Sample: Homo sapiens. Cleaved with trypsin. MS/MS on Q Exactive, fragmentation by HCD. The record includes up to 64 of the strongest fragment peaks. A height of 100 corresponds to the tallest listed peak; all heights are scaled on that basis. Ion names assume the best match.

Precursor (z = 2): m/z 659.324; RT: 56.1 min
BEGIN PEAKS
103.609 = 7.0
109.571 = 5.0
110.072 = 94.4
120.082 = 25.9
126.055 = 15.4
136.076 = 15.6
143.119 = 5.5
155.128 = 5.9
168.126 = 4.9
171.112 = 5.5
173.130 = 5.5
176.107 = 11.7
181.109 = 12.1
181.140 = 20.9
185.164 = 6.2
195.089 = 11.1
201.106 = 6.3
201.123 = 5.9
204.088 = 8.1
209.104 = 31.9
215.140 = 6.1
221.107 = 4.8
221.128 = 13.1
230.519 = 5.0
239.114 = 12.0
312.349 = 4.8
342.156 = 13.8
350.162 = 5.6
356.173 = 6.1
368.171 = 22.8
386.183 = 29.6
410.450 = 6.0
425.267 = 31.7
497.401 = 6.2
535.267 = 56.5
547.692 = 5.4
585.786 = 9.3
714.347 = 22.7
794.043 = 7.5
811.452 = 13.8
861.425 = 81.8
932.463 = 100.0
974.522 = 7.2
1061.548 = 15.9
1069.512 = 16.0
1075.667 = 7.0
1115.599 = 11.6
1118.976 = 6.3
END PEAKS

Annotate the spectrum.
181.140 is y1 +R[Label:13C(6)], 425.267 is y3 +LM, 714.347 is y6 +SSD, 861.425 is y7 +F, 932.463 is y8 +A, 1069.512 is y9 +H, 535.267 is y9 2+, 585.786 is y10 2+ +T, 386.183 is b3 +FTH, 368.171 is b3-H2O, 221.128 is a2, 181.109 is HA-CO internal, 209.104 is HA internal, 239.114 is TH internal, 356.173 is HAF internal, 110.072 is imm. H, 120.082 is imm. F

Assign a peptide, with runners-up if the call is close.
FTHAFSSDLMR[Label:13C(6)]
Confidence: 0.99

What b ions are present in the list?
b3.

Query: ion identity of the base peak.
For m/z 932.463, the assignment is y8: the last 8 residues (AFSSDLMR), charge 1+.

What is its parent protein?
Fructose-2,6-bisphosphatase TIGAR (TIGAR, Q9NQ88), residues 51 to 61.